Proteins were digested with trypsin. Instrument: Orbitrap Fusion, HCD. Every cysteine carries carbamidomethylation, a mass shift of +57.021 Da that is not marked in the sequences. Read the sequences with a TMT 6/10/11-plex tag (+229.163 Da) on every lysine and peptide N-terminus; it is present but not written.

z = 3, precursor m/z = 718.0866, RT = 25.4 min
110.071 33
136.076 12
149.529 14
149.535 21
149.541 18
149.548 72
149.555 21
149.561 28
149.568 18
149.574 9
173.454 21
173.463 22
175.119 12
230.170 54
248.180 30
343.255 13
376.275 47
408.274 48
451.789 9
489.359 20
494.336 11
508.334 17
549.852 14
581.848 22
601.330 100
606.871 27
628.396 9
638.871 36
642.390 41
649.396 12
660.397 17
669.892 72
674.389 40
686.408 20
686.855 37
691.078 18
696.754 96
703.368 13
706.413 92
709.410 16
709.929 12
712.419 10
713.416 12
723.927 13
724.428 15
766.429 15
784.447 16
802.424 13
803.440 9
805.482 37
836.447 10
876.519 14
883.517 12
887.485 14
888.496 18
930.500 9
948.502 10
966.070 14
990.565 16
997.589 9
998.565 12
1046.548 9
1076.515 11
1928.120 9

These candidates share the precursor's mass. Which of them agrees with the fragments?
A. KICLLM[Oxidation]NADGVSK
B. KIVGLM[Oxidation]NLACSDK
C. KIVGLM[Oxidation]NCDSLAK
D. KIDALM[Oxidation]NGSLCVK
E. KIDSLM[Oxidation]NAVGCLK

E fits best. Matched b and y ions stand at 3 for A, 1 for B, 1 for C, 2 for D and 14 for E.

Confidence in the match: confident
Annotated peaks: 230.170: tag ion, 376.275: y1, 408.274: b3^2, 451.789: b4^2, 489.359: y2, 508.334: b5^2, 581.848: b6^2, 638.871: b7^2, 649.396: y3, 674.389: b8^2, 696.754: parent-64^3, 706.413: y4, 712.419: parent-17^3, 723.927: b9^2, 724.428: b9^2 isotope, 805.482: y5, 876.519: y6, 990.565: y7